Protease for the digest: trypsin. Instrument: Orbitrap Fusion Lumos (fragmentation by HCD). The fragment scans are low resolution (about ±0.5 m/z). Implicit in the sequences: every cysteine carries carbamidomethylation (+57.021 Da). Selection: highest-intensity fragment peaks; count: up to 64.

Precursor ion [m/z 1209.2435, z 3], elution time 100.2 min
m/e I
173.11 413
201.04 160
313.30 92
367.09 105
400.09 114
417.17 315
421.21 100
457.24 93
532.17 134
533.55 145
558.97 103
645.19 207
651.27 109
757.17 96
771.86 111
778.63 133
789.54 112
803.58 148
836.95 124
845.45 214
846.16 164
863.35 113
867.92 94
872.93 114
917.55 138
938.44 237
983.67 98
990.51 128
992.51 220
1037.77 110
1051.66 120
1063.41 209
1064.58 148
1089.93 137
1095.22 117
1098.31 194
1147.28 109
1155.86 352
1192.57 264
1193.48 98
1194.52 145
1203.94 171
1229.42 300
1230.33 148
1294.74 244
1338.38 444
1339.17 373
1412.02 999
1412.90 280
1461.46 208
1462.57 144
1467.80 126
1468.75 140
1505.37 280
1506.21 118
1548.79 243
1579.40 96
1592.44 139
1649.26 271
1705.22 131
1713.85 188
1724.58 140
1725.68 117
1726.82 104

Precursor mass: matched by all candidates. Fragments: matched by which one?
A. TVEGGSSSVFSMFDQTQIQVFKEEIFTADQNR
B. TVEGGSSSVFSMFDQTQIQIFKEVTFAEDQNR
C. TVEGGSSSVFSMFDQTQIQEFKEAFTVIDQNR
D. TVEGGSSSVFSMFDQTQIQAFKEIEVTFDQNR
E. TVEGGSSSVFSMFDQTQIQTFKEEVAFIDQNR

TVEGGSSSVFSMFDQTQIQEFKEAFTVIDQNR (C). Count the b and y ions that match: 14 for A, 15 for B, 20 for C, 14 for D and 16 for E.

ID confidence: 0.99
Peak assignments:
- a2, 173.11
- b2, 201.04
- y3-NH3, 400.09
- y3, 417.17
- y4, 532.17
- y5, 645.19
- y7, 845.45
- y21+++ or y14++, 863.35
- y16++, 983.67
- y8, 992.51
- y9, 1063.41
- y9 iso1, 1064.58
- y18++, 1098.31
- y19++, 1155.86
- y10, 1192.57
- y10 iso1, 1193.48
- y20++, 1229.42
- y21++, 1294.74
- y22++, 1338.38
- y23++, 1412.02
- y24++, 1461.46
- y12, 1467.80
- y12 iso1, 1468.75
- y29++, 1649.26